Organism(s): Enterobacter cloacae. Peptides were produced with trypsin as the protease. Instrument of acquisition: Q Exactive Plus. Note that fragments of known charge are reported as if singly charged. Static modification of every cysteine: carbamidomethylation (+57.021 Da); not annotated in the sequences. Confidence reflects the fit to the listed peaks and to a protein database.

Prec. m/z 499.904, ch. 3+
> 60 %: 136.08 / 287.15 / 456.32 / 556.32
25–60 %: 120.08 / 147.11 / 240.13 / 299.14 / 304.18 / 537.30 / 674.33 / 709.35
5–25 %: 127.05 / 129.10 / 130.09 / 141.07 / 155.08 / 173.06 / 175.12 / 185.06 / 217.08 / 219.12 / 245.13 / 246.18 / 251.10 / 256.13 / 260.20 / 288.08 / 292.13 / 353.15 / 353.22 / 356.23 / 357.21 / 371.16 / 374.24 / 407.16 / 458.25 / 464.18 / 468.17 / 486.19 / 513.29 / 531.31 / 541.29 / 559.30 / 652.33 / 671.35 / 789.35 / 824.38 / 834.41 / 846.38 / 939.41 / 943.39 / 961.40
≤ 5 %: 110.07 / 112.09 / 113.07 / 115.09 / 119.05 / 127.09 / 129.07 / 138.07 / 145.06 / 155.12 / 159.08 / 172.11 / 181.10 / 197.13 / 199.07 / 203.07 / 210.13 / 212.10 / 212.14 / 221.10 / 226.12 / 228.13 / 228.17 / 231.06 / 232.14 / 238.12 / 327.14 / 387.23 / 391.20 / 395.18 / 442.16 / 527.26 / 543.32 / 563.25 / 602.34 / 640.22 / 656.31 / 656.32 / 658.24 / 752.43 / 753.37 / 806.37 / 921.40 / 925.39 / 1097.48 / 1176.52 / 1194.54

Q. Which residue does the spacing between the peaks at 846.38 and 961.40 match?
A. gap=115.02; residue=aspartate (D); residue mass=115.03

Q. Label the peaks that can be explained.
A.
147.11: y1
246.18: y2
374.24: y3
537.30: y4
652.33: y5
709.35: y6
824.38: y7
939.41: y8
1097.48: y10
1194.54: y11
304.18: b2
458.25: b4
559.30: b5
674.33: b6
789.35: b7
395.18: b7++
846.38: b8
961.40: b9
129.10: y1-H2O
130.09: y1-NH3
228.17: y2-H2O
356.23: y3-H2O
357.21: y3-NH3
806.37: y7-H2O
921.40: y8-H2O
1176.52: y11-H2O
287.15: b2-NH3
541.29: b5-H2O
656.31: b6-H2O
943.39: b9-H2O
531.31: a5
127.09: int. PG-CO
141.07: int. GT-H2O
145.06: int. DG-CO
155.08: int. PG
159.08: int. GT
173.06: int. DG
199.07: int. TD-H2O
203.07: int. DD-CO
217.08: int. TD
228.13: int. QV
231.06: int. DD
238.12: int. PGT-H2O
256.13: int. PGT
288.08: int. DDG
292.13: int. YQ
371.16: int. PGTD
391.20: int. YQV
407.16: int. DYQ
464.18: int. GDYQ
486.19: int. PGTDD
112.09: R-NH3 immonium
120.08: F immonium
136.08: Y immonium

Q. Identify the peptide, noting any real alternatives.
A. {"FRPGTDDGDYQVK": "99%"}

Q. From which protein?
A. Translation initiation factor IF-3 (infC, A0A330EF72), residues 98 to 110; number of other genes with the same peptide: 1.